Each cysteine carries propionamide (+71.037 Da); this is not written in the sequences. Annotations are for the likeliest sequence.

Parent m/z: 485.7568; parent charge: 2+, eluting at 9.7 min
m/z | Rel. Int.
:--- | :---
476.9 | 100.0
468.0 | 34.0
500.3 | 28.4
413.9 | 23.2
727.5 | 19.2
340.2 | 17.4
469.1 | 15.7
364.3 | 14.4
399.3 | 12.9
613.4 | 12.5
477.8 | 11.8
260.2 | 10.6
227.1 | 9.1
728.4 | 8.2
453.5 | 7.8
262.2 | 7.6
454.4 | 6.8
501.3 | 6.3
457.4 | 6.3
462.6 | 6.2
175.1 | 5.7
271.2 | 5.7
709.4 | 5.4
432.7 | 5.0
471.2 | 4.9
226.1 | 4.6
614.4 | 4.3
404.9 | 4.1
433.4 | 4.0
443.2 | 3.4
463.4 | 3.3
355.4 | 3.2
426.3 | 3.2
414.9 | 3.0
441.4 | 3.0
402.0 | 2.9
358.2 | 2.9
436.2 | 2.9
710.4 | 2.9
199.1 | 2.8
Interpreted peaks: 175.1 (y1+), 226.1 (b3-H2O+), 262.2 (y2+), 340.2 (b4-H2O+), 358.2 (b4+), 364.3 (y6++), 399.3 (y3+), 413.9 (y7++), 457.4 (y8++), 471.2 (b5+), 476.9 (prec-H2O++), 500.3 (y4+), 501.3 (y4+ isotope), 613.4 (y5+), 614.4 (y5+ isotope), 727.5 (y6+), 728.4 (y6+ isotope)
Assignment: GSVNLTHSR
Probability correct: 0.99
Formula: C39H67N15O14
Intensity explained: 64%
Backbone bonds with an ion: 8 of 8
Residues whose order the peaks leave open: none

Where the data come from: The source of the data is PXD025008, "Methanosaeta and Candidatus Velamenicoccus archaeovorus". Recorded for this sample: run type: fraction series; organism: Methanosaeta and Candidatus Velamenicoccus archaeovorus (enrichment culture); material: cells; medium: methanogenic medium with limonene as carbon source; fraction: gel slice 10. The digestion used trypsin. MS2 spectra: CID, acquired on LTQ Orbitrap Velos. Fragment masses are of low resolution, good to about 0.5 m/z.